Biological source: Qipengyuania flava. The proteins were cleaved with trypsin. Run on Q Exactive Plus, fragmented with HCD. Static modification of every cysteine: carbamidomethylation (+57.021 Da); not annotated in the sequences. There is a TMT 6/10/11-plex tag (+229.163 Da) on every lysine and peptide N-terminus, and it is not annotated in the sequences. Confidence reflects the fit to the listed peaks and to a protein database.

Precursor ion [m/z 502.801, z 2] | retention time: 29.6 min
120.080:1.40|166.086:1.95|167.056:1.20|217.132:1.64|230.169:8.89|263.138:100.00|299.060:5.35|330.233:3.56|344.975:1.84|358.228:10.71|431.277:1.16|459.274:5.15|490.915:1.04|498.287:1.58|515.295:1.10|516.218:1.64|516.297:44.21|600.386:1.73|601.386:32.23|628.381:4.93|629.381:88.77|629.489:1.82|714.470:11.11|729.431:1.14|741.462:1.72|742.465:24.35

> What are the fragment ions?
166.086 y1 +F
263.138 y2 +P
358.228 b1 +Q
459.274 b2 +T
516.297 b3 +G
629.381 b4 +L
742.465 b5 +I
498.287 b3-H2O
330.233 a1
431.277 a2
601.386 a4
714.470 a5
120.080 imm. F
230.169 intact tag

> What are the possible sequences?
QTGLIPF
Posterior probability: 99%
Competing matches: n/a

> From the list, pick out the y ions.
y1 and y2.

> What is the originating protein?
Guanylate kinase (gmk, A0A3T1CE10), residues 203 to 209.

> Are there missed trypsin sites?
No, none.

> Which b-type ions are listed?
b1, b2, b3, b4 and b5.